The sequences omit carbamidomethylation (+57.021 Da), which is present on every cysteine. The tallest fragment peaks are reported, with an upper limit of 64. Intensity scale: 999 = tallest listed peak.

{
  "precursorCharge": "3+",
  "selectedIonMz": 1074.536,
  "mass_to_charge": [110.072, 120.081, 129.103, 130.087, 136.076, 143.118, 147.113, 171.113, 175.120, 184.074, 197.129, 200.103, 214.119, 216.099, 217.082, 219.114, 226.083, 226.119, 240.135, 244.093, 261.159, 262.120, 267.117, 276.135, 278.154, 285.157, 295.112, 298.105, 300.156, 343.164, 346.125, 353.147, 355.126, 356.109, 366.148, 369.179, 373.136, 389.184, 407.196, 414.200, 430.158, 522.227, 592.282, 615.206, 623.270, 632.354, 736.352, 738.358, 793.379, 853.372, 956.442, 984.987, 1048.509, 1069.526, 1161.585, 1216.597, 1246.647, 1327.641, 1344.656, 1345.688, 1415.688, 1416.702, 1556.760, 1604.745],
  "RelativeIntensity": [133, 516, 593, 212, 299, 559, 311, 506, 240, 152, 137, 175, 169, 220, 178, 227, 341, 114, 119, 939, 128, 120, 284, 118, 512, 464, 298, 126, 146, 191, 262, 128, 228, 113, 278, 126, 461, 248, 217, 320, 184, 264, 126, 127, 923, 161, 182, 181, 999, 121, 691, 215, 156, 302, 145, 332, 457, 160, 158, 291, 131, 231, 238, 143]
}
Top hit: YMALNDLLATFNVAKPDILQHDFNTSNR
Reliability: probable, 90%
Competing matches: none
Modified residues: none; Molecular formula: C143H221N39O44S; Monoisotopic mass: 3220.5975 Da; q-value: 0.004; Protein match: Cullin binding protein CanA (NCU08875, V5IKW9); Residues: 30-57; Species: Neurospora crassa; Order not shown by the fragments: Y1-M2, L4-F11, N12-K15, P16-D17, I18-H21, F23-N27
Annotation: 110.07 is immonium H, 120.08 is immonium F, 136.08 is immonium Y, 175.12 is y1+, 267.12 is a2+, 295.11 is b2+, 366.15 is b3+, 738.36 is y6+, 853.37 is y7+, 984.99 is y17++, 1327.64 is y11-NH3+, 1344.66 is y11+, 1556.76 is y13+

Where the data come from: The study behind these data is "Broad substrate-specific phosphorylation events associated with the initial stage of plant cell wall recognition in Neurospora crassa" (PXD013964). The sample originates from Neurospora crassa. Sample details: strain: FGSC 2489; genotype: wild type; medium: Vogel's salts, pre-grown on 2% sucrose; treatment: cellobiose; dose: 0.5%; time: 2 minute. Enzymatic digestion was performed using trypsin. Which instrument? Q Exactive.